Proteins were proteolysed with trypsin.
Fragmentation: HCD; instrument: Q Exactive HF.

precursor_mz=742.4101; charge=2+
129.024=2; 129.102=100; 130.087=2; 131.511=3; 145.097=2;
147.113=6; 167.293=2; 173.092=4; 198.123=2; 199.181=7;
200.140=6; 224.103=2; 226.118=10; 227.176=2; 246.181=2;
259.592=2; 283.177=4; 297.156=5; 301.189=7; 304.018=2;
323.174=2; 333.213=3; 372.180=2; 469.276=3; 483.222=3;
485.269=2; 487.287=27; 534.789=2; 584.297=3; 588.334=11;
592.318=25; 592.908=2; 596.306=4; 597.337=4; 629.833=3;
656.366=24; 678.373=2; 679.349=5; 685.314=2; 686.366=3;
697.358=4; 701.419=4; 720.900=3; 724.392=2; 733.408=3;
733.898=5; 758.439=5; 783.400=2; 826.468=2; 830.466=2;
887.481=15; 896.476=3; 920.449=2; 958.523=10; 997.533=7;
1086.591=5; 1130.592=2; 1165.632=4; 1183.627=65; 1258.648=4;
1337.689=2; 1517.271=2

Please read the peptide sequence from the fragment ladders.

The precursor ion at m/z 742.4101 carries charge 2+, so its neutral mass is 1482.806 Da.

The y-ion series, read from the C-terminus, with a start of 19.018 (water plus a proton):
y1 147.113: +128.095 = K
y2 246.181: +99.068 = V
y3 333.213: +87.032 = S
y5 487.287: +154.074 = maybe G + P; order not shown
y6 588.334: +101.047 = T
y7 701.419: +113.085 = L/I
y8 830.466: +129.047 = E
y9 887.481: +57.015 = G
y10 958.523: +71.042 = A
y11 1086.591: +128.068 = Q
y12 1183.627: +97.036 = P
Delta mass, final y ion to intact peptide (MH+): 300.19 = an unread stretch

The b-ion series, read from the N-terminus, with a start of 1.007 (one proton):
b2 173.092: +172.085 = maybe A + T; order not shown
b3 301.189: +128.097 = K
b ion 597.337: +296.148 = an unread stretch
b ion 783.400: +186.063 = maybe W, or A + D, or E + G; order not shown
b ion 896.476: +113.076 = L/I
b ion 997.533: +101.057 = T
b ion 1337.689: +340.156 = an unread stretch
Final b -> MH+ less water: 128.11 = K

Putting the steps together: [172.085 Da]KPQAGELT[154.074 Da]SVK. This is not a full sequence. L is written for L/I.

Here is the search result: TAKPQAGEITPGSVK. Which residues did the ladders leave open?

172.085: TA, 172.085 by calculation
154.074: PG, 154.074 by calculation
Its calculated mass is 1482.804 Da, and the precursor gives 1482.806.

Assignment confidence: 99%
Assigned peaks: 129.102 y1-H2O; 130.087 y1-NH3; 145.097 a2; 147.113 y1; 173.092 b2; 198.123 PQ-CO internal; 200.140 AK internal; 226.118 PQ internal; 246.181 y2; 283.177 b3-H2O; 297.156 PQA internal; 301.189 b3; 333.213 y3; 469.276 y5-H2O; 483.222 PQAGE internal; 487.287 y5; 534.789 y11-H2O++; 588.334 y6; 592.318 y12++; 596.306 PQAGEI internal; 597.337 b6; 656.366 y13++; 701.419 y7; 733.408 precursor-H2O++; 733.898 precursor-NH3++; 783.400 b8; 830.466 y8; 887.481 y9; 896.476 b9; 958.523 y10; 997.533 b10; 1086.591 y11; 1165.632 y12-H2O; 1183.627 y12; 1337.689 b14